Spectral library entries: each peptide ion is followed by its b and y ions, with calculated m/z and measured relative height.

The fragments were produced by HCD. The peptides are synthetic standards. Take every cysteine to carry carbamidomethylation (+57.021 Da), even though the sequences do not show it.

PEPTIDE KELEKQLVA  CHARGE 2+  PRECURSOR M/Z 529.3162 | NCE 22
929.530		33 y8
869.509		22 b7
800.488		20 y7
756.425		4 b6
687.404		6 y6
628.366		5 b5
558.361		7 y5
500.271		14 b4
484.792		100 b8^2
435.258		16 b7^2
430.266		3 y4
371.229		7 b3
258.145		4 b2
189.123		18 y2

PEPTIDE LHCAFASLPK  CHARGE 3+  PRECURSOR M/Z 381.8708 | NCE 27
787.356		1 b7
700.324		4 b6
662.387		3 y6
629.286		18 b5
515.761		1 y9^2
515.319		74 y5
482.218		43 b4
444.282		35 y4
411.181		28 b3
357.250		11 y3
331.697		1 y6^2
315.147		1 b5^2
258.163		3 y5^2
251.150		23 b2
244.166		100 y2
241.613		1 b4^2
222.644		2 y4^2
147.113		20 y1

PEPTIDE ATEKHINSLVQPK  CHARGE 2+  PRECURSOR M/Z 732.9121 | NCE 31
1221.659		40 b11
1093.600		21 b10
1035.595		51 y9
994.532		6 b9
898.536		27 y8
785.452		18 y7
697.394		6 y12^2
680.373		15 b6
582.348		16 y10^2
518.301		8 y9^2
372.224		7 y3
244.166		100 y2
147.113		9 y1

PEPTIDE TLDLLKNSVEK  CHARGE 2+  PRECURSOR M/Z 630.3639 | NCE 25
1113.615		24 b10
1045.589		79 y9
984.572		15 b9
930.562		25 y8
885.504		6 b8
817.478		46 y7
798.472		3 b7
704.394		57 y6
684.429		3 b6
579.840		21 y10^2
576.299		32 y5
556.334		23 b5
523.298		100 y9^2
465.785		24 y8^2
462.256		8 y4
443.256		38 b8^2
443.250		38 b4
375.224		4 y3
330.166		61 b3
276.155		25 y2
215.139		40 b2
147.113		35 y1

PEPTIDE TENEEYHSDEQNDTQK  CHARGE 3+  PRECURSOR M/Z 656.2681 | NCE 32
1364.571		4 y11
1201.508		8 y10
1064.449		19 y9
977.417		7 y8
933.375		16 y15^2
868.853		100 y14^2
862.390		6 y7
811.832		14 y13^2
747.311		10 y12^2
733.348		4 y6
682.789		15 y11^2
605.289		8 y5
601.258		15 y10^2
491.246		4 y4
474.183		3 b4
376.219		11 y3
345.140		3 b3
275.171		4 y2
231.098		50 b2
147.113		7 y1